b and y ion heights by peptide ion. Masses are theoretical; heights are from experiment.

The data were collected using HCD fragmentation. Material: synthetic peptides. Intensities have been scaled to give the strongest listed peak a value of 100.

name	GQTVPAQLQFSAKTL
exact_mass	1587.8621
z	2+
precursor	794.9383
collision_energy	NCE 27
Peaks
• 132.102,"1" [y1]
• 186.087,"29" [b2]
• 233.150,"4" [y2]
• 287.135,"54" [b3]
• 361.245,"6" [y3]
• 386.203,"13" [b4]
• 432.282,"3" [y4]
• 483.256,"1" [b5]
• 518.295,"1" [y9(2+)]
• 519.314,"5" [y5]
• 554.293,"1" [b6]
• 602.340,"26" [y11(2+)]
• 651.874,"5" [y12(2+)]
• 666.382,"5" [y6]
• 682.352,"1" [b7]
• 702.398,"1" [y13(2+)]
• 729.391,"1" [b14(2+)]
• 794.441,"5" [y7]
• 907.525,"4" [y8]
• 923.495,"1" [b9]
• 1035.583,"3" [y9]
• 1070.563,"1" [b10]
• 1106.620,"3" [y10]
• 1157.595,"1" [b11]
• 1203.673,"100" [y11]
• 1228.632,"1" [b12]
• 1302.742,"4" [y12]
• 1356.727,"1" [b13]
• 1403.789,"5" [y13]

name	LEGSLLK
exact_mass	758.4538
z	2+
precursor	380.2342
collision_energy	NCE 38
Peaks
• 147.113,"100" [y1]
• 243.134,"16" [b2]
• 260.197,"65" [y2]
• 373.281,"13" [y3]
• 387.187,"7" [b4]
• 517.334,"23" [y5]
• 646.377,"22" [y6]

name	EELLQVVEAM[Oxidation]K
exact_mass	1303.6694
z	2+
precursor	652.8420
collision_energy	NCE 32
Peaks
• 147.113,"8" [y1]
• 259.092,"100" [b2]
• 294.148,"19" [y2]
• 297.152,"3" [y5(2+)]
• 365.185,"34" [y3]
• 372.177,"51" [b3]
• 410.715,"2" [y7(2+)]
• 467.257,"20" [y8(2+)]
• 485.261,"8" [b4]
• 494.228,"38" [y4]
• 523.799,"1" [y9(2+)]
• 593.296,"61" [y5]
• 613.319,"3" [b5]
• 692.365,"65" [y6]
• 712.388,"4" [b6]
• 820.423,"53" [y7]
• 933.507,"35" [y8]
• 1046.591,"12" [y9]

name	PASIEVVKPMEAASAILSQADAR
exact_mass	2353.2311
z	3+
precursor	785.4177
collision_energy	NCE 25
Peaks
• 169.097,"12" [b2]
• 175.119,"6" [y1]
• 246.156,"19" [y2]
• 256.129,"10" [b3]
• 361.183,"10" [y3]
• 369.213,"8" [b4]
• 380.701,"5" [y7(2+)]
• 432.220,"16" [y4]
• 437.243,"6" [y8(2+)]
• 498.256,"13" [b5]
• 516.278,"3" [y10(2+)]
• 560.279,"30" [y5]
• 597.324,"18" [b6]
• 626.834,"11" [b12(2+)]
• 647.311,"100" [y6]
• 662.352,"14" [b13(2+)]
• 696.393,"41" [b7]
• 705.869,"15" [b14(2+)]
• 717.356,"2" [y14(2+)]
• 741.387,"34" [b15(2+)]
• 760.395,"97" [y7]
• 765.883,"5" [y15(2+)]
• 797.929,"25" [b16(2+)]
• 824.488,"6" [b8]
• 829.930,"3" [y16(2+)]
• 854.471,"9" [b17(2+)]
• 873.479,"41" [y8]
• 879.464,"5" [y17(2+)]
• 897.987,"6" [b18(2+)]
• 928.999,"5" [y18(2+)]
• 944.516,"18" [y9]
• 993.520,"10" [y19(2+)]
• 1031.548,"17" [y10]
• 1093.578,"9" [y21(2+)]
• 1102.585,"5" [y11]
• 1173.622,"4" [y12]
• 1323.698,"4" [b13]
• 1530.758,"4" [y15]

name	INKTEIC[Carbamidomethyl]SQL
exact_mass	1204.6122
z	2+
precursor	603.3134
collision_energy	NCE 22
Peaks
• 132.102,"10" [y1]
• 228.134,"32" [b2]
• 260.160,"27" [y2]
• 347.193,"39" [y3]
• 356.229,"17" [b3]
• 430.221,"7" [b7(2+)]
• 457.277,"10" [b4]
• 473.737,"11" [b8(2+)]
• 489.750,"1" [y8(2+)]
• 507.223,"93" [y4]
• 537.766,"100" [b9(2+)]
• 546.771,"8" [y9(2+)]
• 586.320,"42" [b5]
• 620.307,"26" [y5]
• 699.404,"85" [b6]
• 749.350,"6" [y6]
• 850.398,"14" [y7]
• 859.434,"40" [b7]
• 946.466,"19" [b8]
• 978.492,"25" [y8]
• 1074.525,"13" [b9]
• 1092.535,"17" [y9]

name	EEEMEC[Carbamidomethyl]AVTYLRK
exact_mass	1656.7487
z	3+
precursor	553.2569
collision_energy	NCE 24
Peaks
• 147.113,"10" [y1]
• 259.092,"10" [b2]
• 340.708,"8" [y5(2+)]
• 390.242,"6" [y6(2+)]
• 425.761,"8" [y7(2+)]
• 505.776,"43" [y8(2+)]
• 570.298,"100" [y9(2+)]
• 579.361,"4" [y4]
• 635.818,"91" [y10(2+)]
• 680.409,"16" [y5]
• 700.339,"68" [y11(2+)]
• 779.477,"7" [y6]
• 850.515,"4" [y7]

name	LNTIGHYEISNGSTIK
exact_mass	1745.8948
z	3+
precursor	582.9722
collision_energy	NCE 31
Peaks
• 147.113,"36" [y1]
• 228.134,"78" [b2]
• 260.197,"24" [y2]
• 310.174,"2" [y6(2+)]
• 329.182,"21" [b3]
• 361.245,"14" [y3]
• 410.232,"3" [y8(2+)]
• 448.277,"8" [y4]
• 505.298,"31" [y5]
• 556.285,"5" [y10(2+)]
• 619.341,"68" [y6]
• 621.809,"2" [b11(2+)]
• 624.815,"46" [y11(2+)]
• 650.320,"5" [b12(2+)]
• 653.325,"69" [y12(2+)]
• 706.373,"98" [y7]
• 709.867,"40" [y13(2+)]
• 760.391,"100" [y14(2+)]
• 799.410,"10" [b7]
• 800.902,"8" [b15(2+)]
• 817.413,"69" [y15(2+)]
• 819.457,"48" [y8]
• 928.452,"23" [b8]
• 948.500,"39" [y9]
• 1111.563,"61" [y10]
• 1248.622,"8" [y11]
• 1305.643,"21" [y12]